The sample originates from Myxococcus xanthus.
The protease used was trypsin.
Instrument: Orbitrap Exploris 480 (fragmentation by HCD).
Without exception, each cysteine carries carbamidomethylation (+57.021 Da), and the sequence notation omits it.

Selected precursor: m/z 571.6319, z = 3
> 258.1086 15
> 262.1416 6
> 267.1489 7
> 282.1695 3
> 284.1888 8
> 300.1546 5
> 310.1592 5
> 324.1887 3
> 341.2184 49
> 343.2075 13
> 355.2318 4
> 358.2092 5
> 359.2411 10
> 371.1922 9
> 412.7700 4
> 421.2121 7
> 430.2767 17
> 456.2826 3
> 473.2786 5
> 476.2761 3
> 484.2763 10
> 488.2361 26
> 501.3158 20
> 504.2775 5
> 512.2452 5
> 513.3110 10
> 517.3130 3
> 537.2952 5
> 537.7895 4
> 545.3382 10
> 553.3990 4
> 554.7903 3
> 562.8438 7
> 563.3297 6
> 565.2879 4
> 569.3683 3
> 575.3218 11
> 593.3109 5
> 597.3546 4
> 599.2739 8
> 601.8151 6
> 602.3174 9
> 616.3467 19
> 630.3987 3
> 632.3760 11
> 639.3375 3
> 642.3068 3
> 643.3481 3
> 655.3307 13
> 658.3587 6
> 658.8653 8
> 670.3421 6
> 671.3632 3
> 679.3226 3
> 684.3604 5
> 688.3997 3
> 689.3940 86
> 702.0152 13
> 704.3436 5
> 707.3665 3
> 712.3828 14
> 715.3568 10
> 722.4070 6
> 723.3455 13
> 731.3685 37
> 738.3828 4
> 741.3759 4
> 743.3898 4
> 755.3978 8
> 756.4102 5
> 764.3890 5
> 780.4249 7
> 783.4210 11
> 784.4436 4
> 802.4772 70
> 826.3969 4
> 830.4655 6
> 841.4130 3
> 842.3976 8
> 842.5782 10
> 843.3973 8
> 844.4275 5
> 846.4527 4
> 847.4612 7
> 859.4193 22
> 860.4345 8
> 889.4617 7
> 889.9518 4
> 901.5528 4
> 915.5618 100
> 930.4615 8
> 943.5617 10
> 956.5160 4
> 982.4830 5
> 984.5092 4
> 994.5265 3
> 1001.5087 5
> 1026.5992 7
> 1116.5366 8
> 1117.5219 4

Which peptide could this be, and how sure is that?
1. LIGEALDAAQDDAALAR - 99%

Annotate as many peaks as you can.
359.2411 y3
430.2767 y4
501.3158 y5
616.3467 y6
731.3685 y7
859.4193 y8
930.4615 y9
1001.5087 y10
1116.5366 y11
715.3568 y14 2+
484.2763 b5
597.3546 b6
712.3828 b7
783.4210 b8
841.4130 y8-H2O
842.3976 y8-NH3
421.2121 y8-H2O 2+
642.3068 y13-NH3 2+
456.2826 a5
569.3683 a6
258.1086 internal GEA
300.1546 internal IGE
371.1922 internal IGEA
843.3973 y8-NH3 iso1

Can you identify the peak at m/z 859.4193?
m/z 859.4193 corresponds to y8, i.e. the last 8 residues (QDDAALAR), charge 1+.